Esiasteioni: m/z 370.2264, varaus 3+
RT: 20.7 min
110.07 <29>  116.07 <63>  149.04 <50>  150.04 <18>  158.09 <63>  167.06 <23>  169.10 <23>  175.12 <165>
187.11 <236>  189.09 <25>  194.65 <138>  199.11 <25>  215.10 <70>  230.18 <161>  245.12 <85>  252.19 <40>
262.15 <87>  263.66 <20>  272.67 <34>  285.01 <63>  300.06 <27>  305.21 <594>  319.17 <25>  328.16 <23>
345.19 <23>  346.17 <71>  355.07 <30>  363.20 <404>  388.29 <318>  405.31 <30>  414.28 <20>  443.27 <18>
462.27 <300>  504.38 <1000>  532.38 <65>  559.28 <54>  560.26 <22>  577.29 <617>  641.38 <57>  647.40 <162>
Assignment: K(tmtpro)VDVTSR
Confidence in the match: 0.85
Other candidates: (tmtpro)-KVDVTSR (0.05)
Localization is not certain.
Modifications: a TMTpro tag on K1
Intensity explained: 77%
Cleavages seen: 5 of 6
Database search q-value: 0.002
Species: Rattus norvegicus
Observed mass: 1107.657 Da
Order not fixed by the main ion series: K1-V2
Ions assigned, assuming the first:
y1: 175.12
y2: 262.15
y3: 363.20
y4: 462.27
y5: 577.29
b2: 532.38
b3: 647.40
y1-NH3: 158.09
y2-NH3: 245.12
y3-H2O: 345.19
y3-NH3: 346.17
y5-H2O: 559.28
y5-NH3: 560.26
a1: 405.31
a2: 504.38
int(VD-CO): 187.11
int(TS): 189.09
int(VD): 215.10
tag ion: 305.21

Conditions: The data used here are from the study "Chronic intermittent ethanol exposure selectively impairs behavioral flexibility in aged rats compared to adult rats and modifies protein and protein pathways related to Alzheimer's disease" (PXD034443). Sample origin: Rattus norvegicus. Recorded for this sample: material: hippocampus; time: young adult (8 weeks old at start); extract: phosphopeptide enrichment; tmt mix: ethanol gavage and water gavage rats; fraction: 3. Protease for the digest: trypsin. Measured on Q Exactive HF.